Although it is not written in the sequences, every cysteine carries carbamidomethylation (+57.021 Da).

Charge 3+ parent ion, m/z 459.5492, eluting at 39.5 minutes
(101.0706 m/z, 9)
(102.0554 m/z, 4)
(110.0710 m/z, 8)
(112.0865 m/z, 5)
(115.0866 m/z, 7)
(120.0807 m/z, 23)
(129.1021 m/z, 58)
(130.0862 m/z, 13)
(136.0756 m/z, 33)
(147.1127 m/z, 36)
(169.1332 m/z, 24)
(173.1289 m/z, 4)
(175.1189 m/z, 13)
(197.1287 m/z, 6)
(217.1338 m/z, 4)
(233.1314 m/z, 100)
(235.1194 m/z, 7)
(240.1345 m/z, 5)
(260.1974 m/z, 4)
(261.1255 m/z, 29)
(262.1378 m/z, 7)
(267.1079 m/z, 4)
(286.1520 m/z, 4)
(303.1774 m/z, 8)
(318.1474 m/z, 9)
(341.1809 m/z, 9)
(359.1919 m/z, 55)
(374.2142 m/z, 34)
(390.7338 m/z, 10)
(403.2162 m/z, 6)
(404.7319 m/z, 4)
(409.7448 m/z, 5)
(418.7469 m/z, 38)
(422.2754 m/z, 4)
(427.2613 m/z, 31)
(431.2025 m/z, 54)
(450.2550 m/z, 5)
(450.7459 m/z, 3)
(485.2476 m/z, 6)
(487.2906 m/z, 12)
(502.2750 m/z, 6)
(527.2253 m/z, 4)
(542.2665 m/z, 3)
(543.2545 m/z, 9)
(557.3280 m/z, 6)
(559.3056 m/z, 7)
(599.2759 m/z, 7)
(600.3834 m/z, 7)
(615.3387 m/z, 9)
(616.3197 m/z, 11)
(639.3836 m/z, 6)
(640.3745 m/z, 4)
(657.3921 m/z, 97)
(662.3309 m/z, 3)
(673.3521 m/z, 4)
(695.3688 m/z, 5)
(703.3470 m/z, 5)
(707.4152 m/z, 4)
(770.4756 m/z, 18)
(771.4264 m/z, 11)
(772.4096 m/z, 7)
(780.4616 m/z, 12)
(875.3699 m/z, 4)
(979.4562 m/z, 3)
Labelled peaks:
mz,ion
101.0706,imm(Q)
102.0554,imm(E)
110.0710,imm(H)
112.0865,imm(R-NH3)
120.0807,imm(F)
136.0756,imm(Y)
175.1189,y1
233.1314,a2
261.1255,b2
286.1520,y2-NH3
303.1774,y2
374.2142,y3
485.2476,y4-NH3
502.2750,y4
527.2253,b4
542.2665,y5-NH3
616.3197,y6
703.3470,y7
875.3699,b8
979.4562,y9
Match: YPHEFSGGQAQR - 99%
Modifications: none
Molecular formula: C60H85N19O19
Calculated monoisotopic mass: 1375.6269 Da
Backbone bonds with an ion: 9 of 11
Residues the ladder does not order: Y1-P2
Apparently also in the isolation window: M(ox)LGLKPDK/2 at m/z 459.26, with y1 147.1127, y2 262.1378, b3 318.1474, y3 359.1919, y4 487.2906, y6 657.3921, y7 770.4756

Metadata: The proteins underwent trypsin digestion. Acquisition details: instrument Orbitrap Exploris 480, fragmentation HCD.